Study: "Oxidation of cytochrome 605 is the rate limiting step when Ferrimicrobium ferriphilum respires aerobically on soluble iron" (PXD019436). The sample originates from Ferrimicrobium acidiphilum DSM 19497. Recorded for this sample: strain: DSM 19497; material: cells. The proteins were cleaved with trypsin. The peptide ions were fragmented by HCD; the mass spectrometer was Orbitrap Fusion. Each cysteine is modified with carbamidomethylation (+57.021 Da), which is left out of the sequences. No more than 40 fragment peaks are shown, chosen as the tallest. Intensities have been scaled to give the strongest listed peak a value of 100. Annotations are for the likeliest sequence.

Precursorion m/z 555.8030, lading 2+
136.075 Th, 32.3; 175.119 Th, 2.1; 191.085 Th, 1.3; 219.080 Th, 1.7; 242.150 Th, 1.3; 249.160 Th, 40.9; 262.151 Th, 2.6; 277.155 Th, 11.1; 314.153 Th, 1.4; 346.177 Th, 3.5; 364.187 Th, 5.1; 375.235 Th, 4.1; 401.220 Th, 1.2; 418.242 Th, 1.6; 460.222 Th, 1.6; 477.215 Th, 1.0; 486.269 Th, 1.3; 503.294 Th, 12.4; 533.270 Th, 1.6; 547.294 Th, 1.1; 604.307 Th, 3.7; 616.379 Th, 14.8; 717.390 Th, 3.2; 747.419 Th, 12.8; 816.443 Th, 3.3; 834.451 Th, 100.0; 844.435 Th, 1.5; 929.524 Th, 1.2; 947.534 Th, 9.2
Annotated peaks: y1 +R at 175.119, y2 +S at 262.151, y3 +I at 375.235, y4 +Q at 503.294, y5 +I at 616.379, y6 +M at 747.419, y7 +S at 834.451, y8 +L at 947.534, b2 +YL at 277.155, b3 +S at 364.187, y4-NH3 at 486.269, y7-H2O at 816.443, y8-H2O at 929.524, b3-H2O at 346.177, b4-H2O at 477.215, a2 at 249.160, precursor-NH3²⁺ at 547.294, internal-SM-CO at 191.085, internal-SM at 219.080, internal-IQ at 242.150, internal-SMIQ at 460.222, imm. Y at 136.075
Best match: YLSMIQISR
How sure: very high, 99%
PTMs: none | Matched intensity: 95% | Bonds covered: 8 of 8 | Protein: Helix-turn-helix domain protein (FEAC_22890, A0A0D8FUR1) | Residues: 146-154 | Protein's organism: Ferrimicrobium acidiphilum | Observed mass: 1109.591 Da | Residues whose order the peaks leave open: none
Probable second peptide in the scan: SSLSLM(ox)QSVIADATAR, charge 3, m/z 555.95; its peaks: y4 at 418.242, y5 at 533.270, y6 at 604.307, y7 at 717.390